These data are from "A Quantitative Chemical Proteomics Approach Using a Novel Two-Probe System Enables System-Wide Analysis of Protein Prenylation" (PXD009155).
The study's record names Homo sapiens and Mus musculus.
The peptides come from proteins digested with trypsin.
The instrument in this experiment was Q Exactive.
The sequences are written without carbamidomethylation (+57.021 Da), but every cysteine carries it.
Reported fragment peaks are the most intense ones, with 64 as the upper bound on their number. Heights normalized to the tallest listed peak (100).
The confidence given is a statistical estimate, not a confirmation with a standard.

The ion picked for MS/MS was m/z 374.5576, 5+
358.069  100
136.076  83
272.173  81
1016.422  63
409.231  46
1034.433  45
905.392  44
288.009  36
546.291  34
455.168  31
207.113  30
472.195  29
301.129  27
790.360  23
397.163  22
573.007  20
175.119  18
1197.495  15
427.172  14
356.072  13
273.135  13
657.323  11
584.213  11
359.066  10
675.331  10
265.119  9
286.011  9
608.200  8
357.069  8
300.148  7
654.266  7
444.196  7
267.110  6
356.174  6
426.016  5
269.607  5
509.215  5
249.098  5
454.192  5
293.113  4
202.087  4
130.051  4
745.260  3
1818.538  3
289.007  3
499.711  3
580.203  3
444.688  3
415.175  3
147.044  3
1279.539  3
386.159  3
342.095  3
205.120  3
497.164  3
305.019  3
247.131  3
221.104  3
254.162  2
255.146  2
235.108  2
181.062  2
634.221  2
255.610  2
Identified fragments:
  136.076 immonium Y
  272.173 y_2
  1016.422 y_8-H2O
  409.231 y_3
  1034.433 y_8
  905.392 y_7
  546.291 y_4
  455.168 b_4-NH3
  207.113 int(AY-CO)
  472.195 b_4
  301.129 b_2
  790.360 y_6
  397.163 b_3-H2O
  175.119 y_1
  1197.495 y_9
  273.135 a_2
  657.323 y_5-H2O
  584.213 b_5-NH3
  675.331 y_5
  265.119 int(YE-CO)
  654.266 b_6-H2O
  444.196 y_7-H2O 2+
  267.110 int(EH)
  249.098 int(EH-H2O)
  293.113 int(YE)
  444.688 y_7-NH3 2+
  415.175 b_3
  205.120 y_3 2+
  497.164 int(DDEH)
  254.162 y_2-H2O
  255.146 y_2-NH3
  235.108 int(AY)
Peptide: HYNGEAYEDDEHHPR 99%
Modifications: none | Formula: C79H105N25O29 | Precursor error: +0.3 ppm